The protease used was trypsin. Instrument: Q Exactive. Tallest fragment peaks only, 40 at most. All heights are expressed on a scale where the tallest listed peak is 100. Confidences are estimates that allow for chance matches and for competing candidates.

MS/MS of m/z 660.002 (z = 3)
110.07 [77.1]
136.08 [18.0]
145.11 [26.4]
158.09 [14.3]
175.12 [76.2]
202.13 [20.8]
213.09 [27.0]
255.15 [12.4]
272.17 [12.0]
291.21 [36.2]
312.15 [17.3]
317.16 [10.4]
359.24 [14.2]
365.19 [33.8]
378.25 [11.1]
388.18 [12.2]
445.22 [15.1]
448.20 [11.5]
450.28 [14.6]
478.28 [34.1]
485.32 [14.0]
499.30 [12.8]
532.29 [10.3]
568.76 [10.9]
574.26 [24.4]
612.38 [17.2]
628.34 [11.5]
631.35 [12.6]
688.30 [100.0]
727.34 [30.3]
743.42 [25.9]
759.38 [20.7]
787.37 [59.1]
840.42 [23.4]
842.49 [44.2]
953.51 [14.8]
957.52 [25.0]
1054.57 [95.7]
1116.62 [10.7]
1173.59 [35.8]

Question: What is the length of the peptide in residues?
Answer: Number of residues: 16.

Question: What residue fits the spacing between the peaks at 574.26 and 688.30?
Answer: That is a gap of 114.04, so it matches asparagine (N) (residue mass 114.04).

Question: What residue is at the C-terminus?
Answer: R, arginine.

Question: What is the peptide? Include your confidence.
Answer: [iTRAQ4plex]-GDQENVHPDVMLVQPR - 99%

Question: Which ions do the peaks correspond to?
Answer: b(5) 688.30 | y(9) 1054.57 | H immonium 110.07 | y(1) 175.12 | b(6) 787.37 | y(7) 842.49 | int PD 213.09 | intact tag 145.11 | y(6) 743.42 | y(8) 957.52 | b(4) 574.26 | b(1) 202.13 | a(6) 759.38 | int PDV 312.15 | y(5) 612.38 | b(3) 445.22 | y(1)-NH3 158.09 | y(4) 499.30 | y(2)-NH3 255.15 | y(2) 272.17 | b(9) 2+ 568.76 | b(2) 317.16